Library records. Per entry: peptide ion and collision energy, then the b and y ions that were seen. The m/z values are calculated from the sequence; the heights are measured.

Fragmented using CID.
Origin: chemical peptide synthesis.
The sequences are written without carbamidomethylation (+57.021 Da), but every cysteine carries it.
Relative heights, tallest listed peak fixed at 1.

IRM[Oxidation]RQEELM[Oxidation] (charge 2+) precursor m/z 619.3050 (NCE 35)
270.192[0.09] [b(2)]
279.137[0.09] [y(2)]
408.180[0.05] [y(3)]
415.719[0.63] [b(6)^2]
480.240[1.00] [b(7)^2]
484.712[0.03] [y(7)^2]
536.782[0.83] [b(8)^2]
537.222[0.65] [y(4)]
562.763[0.27] [y(8)^2]
665.281[0.09] [y(5)]
701.388[0.03] [b(5)]
821.382[0.07] [y(6)]
830.430[0.06] [b(6)]
959.473[0.01] [b(7)]
968.418[0.13] [y(7)]
1072.557[0.32] [b(8)]
1124.519[0.02] [y(8)]

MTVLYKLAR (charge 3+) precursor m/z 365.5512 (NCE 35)
175.119[0.01] [y(1)]
180.124[0.01] [y(3)^2]
233.095[0.04] [b(2)]
244.171[0.01] [y(4)^2]
246.156[0.01] [y(2)]
325.703[0.02] [y(5)^2]
332.164[0.01] [b(3)]
382.245[0.06] [y(6)^2]
431.779[0.22] [y(7)^2]
445.248[0.01] [b(4)]
482.303[1.00] [y(8)^2]
487.335[0.12] [y(4)]
608.311[0.01] [b(5)]
650.398[0.01] [y(5)]
736.406[0.01] [b(6)]
763.482[0.01] [y(6)]

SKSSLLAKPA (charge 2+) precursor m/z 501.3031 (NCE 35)
187.108[0.53] [y(2)]
216.134[0.22] [b(2)]
250.166[0.01] [y(5)^2]
252.145[0.01] [b(5)^2]
303.166[0.06] [b(3)]
315.203[0.21] [y(3)]
344.205[0.01] [b(7)^2]
350.224[0.01] [y(7)^2]
386.240[0.17] [y(4)]
390.198[0.05] [b(4)]
408.253[0.03] [b(8)^2]
456.779[0.45] [b(9)^2]
612.408[0.07] [y(6)]
616.366[0.21] [b(6)]
687.404[0.37] [b(7)]
699.440[0.17] [y(7)]
786.472[0.75] [y(8)]
815.499[1.00] [b(8)]
912.551[0.01] [b(9)]
914.567[0.02] [y(9)]

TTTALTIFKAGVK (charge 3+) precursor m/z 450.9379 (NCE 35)
147.113[0.01] [y(1)]
152.105[0.01] [y(3)^2]
203.103[0.13] [b(2)]
246.181[0.01] [y(2)]
303.203[0.01] [y(3)]
304.150[0.01] [b(3)]
325.205[0.01] [y(6)^2]
374.240[0.01] [y(4)]
375.187[0.01] [b(4)]
381.747[0.01] [y(7)^2]
432.271[0.05] [y(8)^2]
488.813[0.05] [y(9)^2]
489.287[0.05] [b(9)^2]
502.335[0.01] [y(5)]
524.332[0.13] [y(10)^2]
524.805[0.13] [b(10)^2]
553.316[0.01] [b(11)^2]
574.856[1.00] [y(11)^2]
589.319[0.01] [b(6)]
602.850[0.02] [b(12)^2]
625.379[0.10] [y(12)^2]
649.403[0.01] [y(6)]
702.403[0.01] [b(7)]
762.487[0.01] [y(7)]
849.472[0.01] [b(8)]
863.535[0.01] [y(8)]
976.619[0.01] [y(9)]
977.567[0.01] [b(9)]
1105.625[0.01] [b(11)]
1148.704[0.01] [y(11)]

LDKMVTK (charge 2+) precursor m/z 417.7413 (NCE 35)
147.113[0.15] [y(1)]
229.118[0.29] [b(2)]
248.160[0.23] [y(2)]
294.165[0.04] [b(5)^2]
303.686[0.52] [y(5)^2]
347.229[0.18] [y(3)]
357.213[0.14] [b(3)]
361.199[0.33] [y(6)^2]
478.269[0.49] [y(4)]
488.254[0.15] [b(4)]
587.322[0.28] [b(5)]
606.364[1.00] [y(5)]
688.370[0.34] [b(6)]
721.391[0.48] [y(6)]

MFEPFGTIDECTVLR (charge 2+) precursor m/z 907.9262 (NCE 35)
279.116[0.02] [b(2)]
288.203[0.02] [y(2)]
387.271[0.01] [y(3)]
408.159[0.06] [b(3)]
488.319[0.02] [y(4)]
503.255[0.01] [y(8)^2]
505.212[0.01] [b(4)]
582.290[0.01] [y(10)^2]
648.350[0.05] [y(5)]
652.280[0.03] [b(5)]
655.824[0.03] [y(11)^2]
704.350[1.00] [y(12)^2]
709.301[0.03] [b(6)]
768.872[0.16] [y(13)^2]
777.392[0.07] [y(6)]
810.349[0.04] [b(7)]
842.406[0.02] [y(14)^2]
892.419[0.22] [y(7)]
923.433[0.03] [b(8)]
1005.503[0.15] [y(8)]
1038.460[0.02] [b(9)]
1106.551[0.08] [y(9)]
1163.573[0.14] [y(10)]
1167.503[0.01] [b(10)]
1310.641[0.03] [y(11)]
1327.533[0.01] [b(11)]
1407.694[0.29] [y(12)]
1428.581[0.01] [b(12)]
1527.649[0.02] [b(13)]
1536.736[0.02] [y(13)]
1640.734[0.02] [b(14)]
1683.805[0.01] [y(14)]

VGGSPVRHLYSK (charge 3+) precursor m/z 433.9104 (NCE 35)
147.113[0.01] [y(1)]
157.097[0.04] [b(2)]
199.108[0.01] [y(3)^2]
214.119[0.01] [b(3)]
234.145[0.01] [y(2)]
301.151[0.01] [b(4)]
324.179[0.01] [y(5)^2]
327.190[0.01] [b(7)^2]
395.720[0.01] [b(8)^2]
397.208[0.01] [y(3)]
398.203[0.01] [b(5)]
402.230[0.01] [y(6)^2]
451.764[0.01] [y(7)^2]
452.262[0.02] [b(9)^2]
497.272[0.01] [b(6)]
500.290[0.09] [y(8)^2]
510.292[0.01] [y(4)]
533.793[0.01] [b(10)^2]
543.806[0.03] [y(9)^2]
572.317[0.36] [y(10)^2]
577.309[0.01] [b(11)^2]
600.828[1.00] [y(11)^2]
647.351[0.01] [y(5)]
653.373[0.01] [b(7)]
790.432[0.01] [b(8)]
803.452[0.01] [y(6)]
903.516[0.01] [b(9)]
999.573[0.01] [y(8)]

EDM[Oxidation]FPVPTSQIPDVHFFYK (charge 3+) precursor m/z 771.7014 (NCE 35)
229.126[0.02] [y(3)^2]
245.077[0.01] [b(2)]
310.176[0.03] [y(2)]
371.190[0.03] [y(5)^2]
392.112[0.05] [b(3)]
457.245[0.02] [y(3)]
478.237[0.02] [y(7)^2]
526.764[0.11] [y(8)^2]
539.181[0.07] [b(4)]
583.306[0.13] [y(9)^2]
604.313[0.02] [y(4)]
636.233[0.02] [b(5)]
647.335[0.03] [y(10)^2]
690.851[0.10] [y(11)^2]
735.302[0.13] [b(6)]
741.372[0.11] [y(5)]
741.375[0.11] [y(12)^2]
789.901[0.65] [y(13)^2]
832.355[0.02] [b(7)]
839.435[0.09] [y(14)^2]
840.440[0.02] [y(6)]
855.396[0.02] [b(15)^2]
887.962[1.00] [y(15)^2]
928.930[0.03] [b(16)^2]
933.402[0.02] [b(8)]
955.467[0.02] [y(7)]
961.496[0.14] [y(16)^2]
1002.464[0.46] [b(17)^2]
1035.014[0.02] [y(17)^2]
1052.520[0.15] [y(8)]
1083.996[0.01] [b(18)^2]
1148.493[0.02] [b(10)]
1165.604[0.03] [y(9)]
1261.577[0.02] [b(11)]
1293.663[0.01] [y(10)]
1358.630[0.01] [b(12)]
1380.695[0.01] [y(11)]
1578.795[0.01] [y(13)]

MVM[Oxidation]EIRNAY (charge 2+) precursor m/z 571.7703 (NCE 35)
182.081[0.10] [y(1)]
231.116[0.13] [b(2)]
253.118[0.04] [y(2)]
367.161[0.04] [y(3)]
378.152[0.13] [b(3)]
383.198[0.01] [y(6)^2]
388.693[0.01] [b(6)^2]
445.715[0.26] [b(7)^2]
456.716[0.28] [y(7)^2]
481.233[1.00] [b(8)^2]
506.250[0.10] [y(8)^2]
507.194[0.21] [b(4)]
523.262[0.40] [y(4)]
620.278[0.13] [b(5)]
636.346[0.18] [y(5)]
765.389[0.28] [y(6)]
776.379[0.11] [b(6)]
890.422[0.07] [b(7)]
912.424[0.46] [y(7)]
961.459[0.22] [b(8)]
1011.493[0.03] [y(8)]